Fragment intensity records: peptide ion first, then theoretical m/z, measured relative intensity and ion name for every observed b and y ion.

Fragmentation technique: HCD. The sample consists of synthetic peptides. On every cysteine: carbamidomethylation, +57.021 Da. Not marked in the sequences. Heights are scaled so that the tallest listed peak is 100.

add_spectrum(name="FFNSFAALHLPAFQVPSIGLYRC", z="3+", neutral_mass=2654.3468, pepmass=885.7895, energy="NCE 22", moz=np.array([179.048, 295.144, 409.187, 483.247, 496.219, 532.781, 574.798, 611.297, 658.843, 668.318, 732.377, 754.390, 781.403, 796.406, 810.932, 845.941, 868.435, 879.461, 965.487, 971.522, 1007.041, 1064.556, 1080.575, 1124.091, 1148.589, 1181.112, 1192.614, 1316.679, 1591.806, 1690.874]), relInt=np.array([1.2, 3.6, 1.4, 48.5, 1.3, 9.8, 1.2, 1.8, 1.9, 13.8, 6.6, 11.1, 1.7, 48.9, 1.5, 45.0, 8.5, 4.8, 100.0, 1.9, 6.8, 9.2, 2.7, 3.3, 6.1, 5.9, 4.2, 2.0, 1.4, 3.9]), assignment=["y1", "b2", "b3", "y8++", "b4", "y9++", "b10++", "y4", "b12++", "y5", "b13++", "y13++", "y6", "b14++", "y14++", "b15++", "y7", "y15++", "y8", "y17++", "y18++", "y9", "y19++", "y20++", "b10", "y21++", "y10", "b12", "b14", "b15"])

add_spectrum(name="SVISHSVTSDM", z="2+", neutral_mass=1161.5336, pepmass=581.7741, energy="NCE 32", moz=np.array([150.058, 187.108, 265.085, 352.117, 453.165, 524.283, 611.315, 710.383, 863.356, 976.440, 1013.490]), relInt=np.array([100.0, 33.9, 62.0, 6.2, 6.2, 34.9, 37.4, 18.5, 11.3, 23.9, 34.3]), assignment=["y1", "b2", "y2", "y3", "y4", "b5", "b6", "b7", "y8", "y9", "b10"])

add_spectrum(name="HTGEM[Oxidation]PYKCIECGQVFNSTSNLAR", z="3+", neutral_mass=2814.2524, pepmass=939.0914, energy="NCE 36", moz=np.array([175.119, 239.114, 246.156, 286.610, 560.315, 572.213, 661.363, 748.395, 832.329, 862.438, 992.472, 1009.506, 1108.575, 1293.655, 1453.685, 1582.728]), relInt=np.array([16.0, 41.2, 10.3, 10.1, 12.6, 36.6, 14.9, 15.8, 10.6, 44.5, 11.5, 100.0, 38.5, 13.4, 27.6, 14.3]), assignment=["y1", "b2", "y2", "b5++", "y5", "b5", "y6", "y7", "b7", "y8", "y17++", "y9", "y10", "y12", "y13", "y14"])

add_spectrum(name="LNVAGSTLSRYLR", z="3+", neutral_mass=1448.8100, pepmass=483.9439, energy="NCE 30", moz=np.array([175.119, 228.134, 288.203, 327.203, 404.245, 451.266, 454.769, 455.261, 498.285, 526.796, 562.315, 611.849, 668.870, 1162.621]), relInt=np.array([15.7, 37.7, 2.5, 5.9, 1.1, 3.0, 2.2, 3.2, 4.5, 64.6, 100.0, 83.2, 50.9, 1.5]), assignment=["y1", "b2", "y2", "b3", "y6++", "y3", "y7++", "b5", "y8++", "y9++", "y10++", "y11++", "y12++", "b11"])

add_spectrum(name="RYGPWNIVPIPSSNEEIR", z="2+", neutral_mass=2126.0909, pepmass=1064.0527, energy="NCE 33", moz=np.array([175.119, 288.203, 320.172, 377.193, 417.246, 660.325, 660.331, 747.363, 774.368, 887.452, 931.448, 986.521, 1044.532, 1141.585, 1196.657, 1240.653, 1353.737, 1467.774, 1467.780, 1710.860, 1807.934, 1839.902, 1952.986, 1970.997]), relInt=np.array([76.1, 100.0, 12.6, 5.9, 23.7, 14.5, 14.5, 6.8, 12.3, 17.6, 27.7, 74.2, 7.7, 93.9, 61.8, 37.0, 13.6, 8.8, 8.8, 15.6, 10.1, 44.9, 13.2, 9.8]), assignment=["y1", "y2", "b2", "b3", "y3", "b5", "y5", "y6", "b6", "b7", "y8", "b8", "y9", "y10", "b10", "y11", "y12", "b13", "y13", "b15", "y16", "b16", "b17", "y17"])

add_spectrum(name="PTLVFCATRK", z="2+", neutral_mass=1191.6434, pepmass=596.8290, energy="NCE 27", moz=np.array([147.113, 199.108, 303.214, 312.192, 391.703, 404.262, 411.260, 441.237, 475.299, 497.779, 523.776, 548.303, 558.329, 635.329, 782.398, 881.466, 994.550, 1095.598]), relInt=np.array([50.0, 30.6, 4.2, 41.1, 6.3, 5.9, 29.8, 2.9, 10.1, 30.7, 15.5, 30.3, 5.9, 34.1, 100.0, 55.1, 47.4, 19.3]), assignment=["y1", "b2", "y2", "b3", "y6++", "y3", "b4", "y7++", "y4", "y8++", "b9++", "y9++", "b5", "y5", "y6", "y7", "y8", "y9"])

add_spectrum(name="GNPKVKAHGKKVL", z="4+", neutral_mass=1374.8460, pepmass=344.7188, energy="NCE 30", moz=np.array([132.102, 172.072, 231.170, 327.219, 341.224, 359.265, 376.742, 402.268, 440.282, 440.790, 490.324, 544.382, 554.372, 602.898, 681.441, 752.478, 880.573]), relInt=np.array([16.8, 18.0, 6.4, 1.9, 10.4, 3.1, 8.8, 100.0, 3.2, 13.4, 27.8, 6.9, 28.1, 9.3, 4.3, 7.2, 3.5]), assignment=["y1", "b2", "y2", "y9+++", "y6++", "y3", "y7++", "y11+++", "y12+++", "y8++", "y9++", "y5", "y10++", "y11++", "y6", "y7", "y8"])

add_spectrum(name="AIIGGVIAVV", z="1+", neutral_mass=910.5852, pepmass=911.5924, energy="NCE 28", moz=np.array([185.128, 217.155, 288.192, 298.213, 355.234, 401.276, 412.255, 500.344, 511.324, 614.387, 624.408, 695.445, 727.471, 794.513]), relInt=np.array([5.7, 4.0, 1.2, 5.9, 9.1, 2.8, 17.2, 0.5, 100.0, 0.9, 32.4, 46.1, 1.8, 15.3]), assignment=["b2", "y2", "y3", "b3", "b4", "y4", "b5", "y5", "b6", "y7", "b7", "b8", "y8", "b9"])

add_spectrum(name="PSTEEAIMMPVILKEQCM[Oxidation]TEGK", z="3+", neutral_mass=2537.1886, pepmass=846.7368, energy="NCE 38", moz=np.array([147.113, 185.092, 204.134, 286.140, 333.177, 371.149, 415.182, 434.225, 544.225, 581.260, 615.262, 728.346, 741.291, 774.892, 859.387, 869.349, 990.427, 998.392, 1126.487, 1177.559, 1239.571, 1352.655, 1548.776]), relInt=np.array([23.4, 86.4, 67.4, 35.9, 21.3, 12.9, 41.1, 25.0, 36.8, 17.0, 100.0, 66.6, 31.4, 35.3, 59.4, 20.5, 23.7, 36.2, 33.8, 11.5, 27.6, 13.0, 31.3]), assignment=["y1", "b2", "y2", "b3", "y3", "y6++", "b4", "y4", "b5", "y5", "b6", "b7", "y6", "y13++", "b8", "y7", "b9", "y8", "y9", "y20++", "y10", "y11", "y13"])